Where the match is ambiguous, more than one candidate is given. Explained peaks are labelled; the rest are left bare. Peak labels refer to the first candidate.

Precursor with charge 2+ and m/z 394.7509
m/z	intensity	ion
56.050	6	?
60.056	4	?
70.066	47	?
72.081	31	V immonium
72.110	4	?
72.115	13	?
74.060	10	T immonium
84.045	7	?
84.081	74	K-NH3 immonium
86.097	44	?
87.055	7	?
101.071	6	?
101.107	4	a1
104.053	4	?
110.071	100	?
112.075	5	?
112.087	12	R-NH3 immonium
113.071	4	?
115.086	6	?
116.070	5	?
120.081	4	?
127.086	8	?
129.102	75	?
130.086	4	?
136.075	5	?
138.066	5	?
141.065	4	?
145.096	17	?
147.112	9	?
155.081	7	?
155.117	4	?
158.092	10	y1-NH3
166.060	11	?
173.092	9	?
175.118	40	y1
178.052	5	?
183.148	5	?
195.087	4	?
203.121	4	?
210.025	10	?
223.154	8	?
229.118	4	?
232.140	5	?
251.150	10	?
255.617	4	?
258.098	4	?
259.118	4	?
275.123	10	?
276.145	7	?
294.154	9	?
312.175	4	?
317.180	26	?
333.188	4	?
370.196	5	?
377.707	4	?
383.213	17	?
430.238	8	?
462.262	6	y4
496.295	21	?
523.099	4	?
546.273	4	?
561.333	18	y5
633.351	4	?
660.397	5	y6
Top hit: KVVTVSR (fairly confident, 90%)
Chemical formula: C34H65N11O10
Monoisotopic mass: 787.4916 Da
Precursor error: -5.5 ppm
Cleavages seen: 4 of 6
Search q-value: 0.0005
Measured neutral mass: 787.487 Da
Order taken from the database: T4-S6

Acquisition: Biological source: Nitrospira moscoviensis. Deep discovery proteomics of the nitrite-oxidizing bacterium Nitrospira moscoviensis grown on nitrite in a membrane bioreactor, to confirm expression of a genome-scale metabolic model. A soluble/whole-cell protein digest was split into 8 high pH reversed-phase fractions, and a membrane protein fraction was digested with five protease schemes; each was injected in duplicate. Experimental condition: run type: fraction series; strain: M-1; genome: NZ_CP011801.1; material: cells; medium: NOB mineral salts medium with nitrite; setting: membrane bioreactor, steady state; extract: soluble protein fraction, high pH reversed-phase fractionated; fraction: high pH fraction 3. Protein digestion was performed with trypsin. The instrument was Q Exactive.